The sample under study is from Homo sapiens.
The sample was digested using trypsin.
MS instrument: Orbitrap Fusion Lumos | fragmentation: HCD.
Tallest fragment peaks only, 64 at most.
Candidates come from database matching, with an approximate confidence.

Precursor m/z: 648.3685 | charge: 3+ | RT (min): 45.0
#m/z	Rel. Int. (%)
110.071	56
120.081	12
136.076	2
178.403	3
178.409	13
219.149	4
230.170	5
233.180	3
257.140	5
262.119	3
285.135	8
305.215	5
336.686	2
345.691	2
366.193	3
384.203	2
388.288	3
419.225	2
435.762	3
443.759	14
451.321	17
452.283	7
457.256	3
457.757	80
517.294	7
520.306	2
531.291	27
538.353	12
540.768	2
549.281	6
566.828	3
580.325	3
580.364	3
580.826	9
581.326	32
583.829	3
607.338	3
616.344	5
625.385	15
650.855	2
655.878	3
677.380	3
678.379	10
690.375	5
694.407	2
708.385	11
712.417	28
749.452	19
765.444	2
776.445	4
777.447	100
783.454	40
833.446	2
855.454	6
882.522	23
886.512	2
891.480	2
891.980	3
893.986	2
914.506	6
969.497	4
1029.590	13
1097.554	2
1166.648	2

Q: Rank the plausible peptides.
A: [TMTpro]-FEPVHFVASSSK[TMTpro] 99%

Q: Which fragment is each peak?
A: b4 at 777.447 | b5++ at 457.757 | immonium H at 110.071 | y5 at 783.454 | b2 at 581.326 | y4 at 712.417 | b6++ at 531.291 | y6 at 882.522 | a4 at 749.452 | y1 at 451.321 | y3 at 625.385 | y7 at 1029.590 | y2 at 538.353 | immonium F at 120.081 | b3 at 678.379 | b7++ at 580.826 | int HF at 285.135 | b1 at 452.283 | b5 at 914.506 | int HF-CO at 257.140 | whole tag at 305.215 | b8++ at 616.344 | b8-H2O++ at 607.338 | int PVHFV at 580.325 | y8++ at 583.829 | int VHF at 384.203 | y5-H2O at 765.444 | y8 at 1166.648 | a5 at 886.512 | b9-H2O++ at 650.855 | y4-H2O at 694.407

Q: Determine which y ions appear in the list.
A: y1, y2, y3, y4, y5, y6, y7 and y8.

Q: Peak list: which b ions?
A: b1, b2, b3, b4, b5, b6, b7 and b8.